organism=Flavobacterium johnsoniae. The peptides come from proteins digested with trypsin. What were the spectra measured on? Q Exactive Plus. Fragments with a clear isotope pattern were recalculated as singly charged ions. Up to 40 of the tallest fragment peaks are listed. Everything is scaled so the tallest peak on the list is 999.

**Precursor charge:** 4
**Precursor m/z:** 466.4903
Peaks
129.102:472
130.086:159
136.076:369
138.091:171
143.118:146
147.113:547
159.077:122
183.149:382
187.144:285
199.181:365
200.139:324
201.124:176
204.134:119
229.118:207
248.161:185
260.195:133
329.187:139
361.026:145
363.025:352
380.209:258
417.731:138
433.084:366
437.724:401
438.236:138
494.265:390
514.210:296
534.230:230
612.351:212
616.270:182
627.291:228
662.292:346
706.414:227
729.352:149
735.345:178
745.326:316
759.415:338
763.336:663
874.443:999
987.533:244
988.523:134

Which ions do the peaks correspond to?
y1-H2O+: 129.10
y1-NH3+: 130.09
y1+: 147.11
int(ID-CO): 201.12
int(ID): 229.12
y2+: 248.16
y6++: 380.21
y7++: 437.72
y8++: 494.27
b4+: 534.23
y5+: 612.35
b5+: 662.29
a6+: 735.35
b6-H2O+: 745.33
y6+: 759.42
b6+: 763.34
y7+: 874.44
y8+: 987.53

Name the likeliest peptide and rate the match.
1) FDRDQTIIDFNHITK - 0.99

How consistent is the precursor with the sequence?
We calculate m/z 466.4903, so the error is -0.1 ppm.

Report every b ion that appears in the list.
b4, b5 and b6.